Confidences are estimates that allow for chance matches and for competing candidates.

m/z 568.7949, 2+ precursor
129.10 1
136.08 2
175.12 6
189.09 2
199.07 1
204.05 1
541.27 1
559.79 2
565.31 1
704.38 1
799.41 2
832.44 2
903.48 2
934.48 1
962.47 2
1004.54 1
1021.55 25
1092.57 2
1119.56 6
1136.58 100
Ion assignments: y1 = 175.12, y4 = 565.31, y8 = 1021.55, b7 = 799.41, b8 = 962.47, y5-NH3 = 704.38, y6-NH3 = 832.44, y7-NH3 = 903.48, y8-NH3 = 1004.54, b2-H2O = 199.07, a2 = 189.09, a8 = 934.48, precursor-H2O++ = 559.79, precursor = 1136.58, immonium Y = 136.08
First choice: DTAQRNLYR (near certain)
Modified residues: none
Formula: C47H77N17O16
Monoisotopic mass: 1135.5734 Da
Error: +1.6 ppm
Backbone bonds with an ion: 4 of 8
Neutral mass: 1135.575 Da
Stretches of unproven order: T2-R5, N6-L7

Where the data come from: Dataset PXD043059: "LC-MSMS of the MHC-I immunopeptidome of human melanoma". The biological material was derived from Homo sapiens. Sample details: extract: MHC class I immunoprecipitated peptides. The peptides were measured without protease digestion. The mass spectrometer was orbitrap.